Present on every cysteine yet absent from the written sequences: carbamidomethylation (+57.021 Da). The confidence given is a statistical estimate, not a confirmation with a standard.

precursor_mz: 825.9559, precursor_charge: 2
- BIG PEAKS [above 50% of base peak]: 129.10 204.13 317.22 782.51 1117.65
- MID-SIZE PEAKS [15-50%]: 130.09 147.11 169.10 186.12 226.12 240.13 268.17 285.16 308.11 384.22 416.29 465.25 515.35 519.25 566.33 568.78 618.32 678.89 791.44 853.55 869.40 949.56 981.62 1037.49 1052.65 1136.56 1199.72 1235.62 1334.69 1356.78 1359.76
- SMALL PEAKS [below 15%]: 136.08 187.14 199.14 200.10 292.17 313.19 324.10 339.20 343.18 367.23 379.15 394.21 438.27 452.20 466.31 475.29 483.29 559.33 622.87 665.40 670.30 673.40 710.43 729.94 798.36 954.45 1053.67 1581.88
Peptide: KYCFAQAPAVVVLGK - near certain, 99%
Molecular formula: C77H123N19O19S
Precursor mass error: +0.6 ppm
Backbone bonds with an ion: 12 of 14
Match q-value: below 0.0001
Source protein: Peptidase, M16 (Pitrilysin) family (MXAN_3713, Q1D624)
Location: 442-456
Organism: Myxococcus xanthus
Neutral mass: 1649.897 Da
Residues whose order the peaks leave open: K1-Y2, P8-A9
Annotation: y(1)-H2O = 129.10, y(1)-NH3 = 130.09, imm Y = 136.08, y(1) = 147.11, AP internal = 169.10, y(2)-H2O = 186.12, AQ internal = 200.10, y(2) = 204.13, APA internal = 240.13, PAV internal = 268.17, b(2) = 292.17, CF internal = 308.11, y(3) = 317.22, YC internal = 324.10, APAV internal = 339.20, PAVV internal = 367.23, CFA internal = 379.15, y(4) = 416.29, b(3) = 452.20, y(5) = 515.35, b(9)++ = 519.25, b(10)++ = 568.78, b(11)++ = 618.32, b(5) = 670.30, y(8) = 782.51, b(6) = 798.36, y(9) = 853.55, b(7) = 869.40, y(10) = 981.62, b(9) = 1037.49, y(11) = 1052.65, b(10) = 1136.56, y(12) = 1199.72, b(11) = 1235.62, b(12) = 1334.69, y(13) = 1359.76
Further peaks fit a co-eluting peptide: VVNAVVTVLPQPAAPAPAAPAKPAAR/3 at m/z 826.15, with b(2) = 199.14, b(3) = 313.19, b(4) = 384.22, b(5) = 483.29, y(7) = 710.43, y(10) = 949.56, y(12) = 1117.65, y(15) = 1356.78, y(17) = 1581.88

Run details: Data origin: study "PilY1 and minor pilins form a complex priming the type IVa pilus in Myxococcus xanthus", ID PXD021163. The sample was obtained from Myxococcus xanthus DK 1622. Experimental condition: strain: DK1622 derivative. The protease here was trypsin. Acquisition was done on Q Exactive.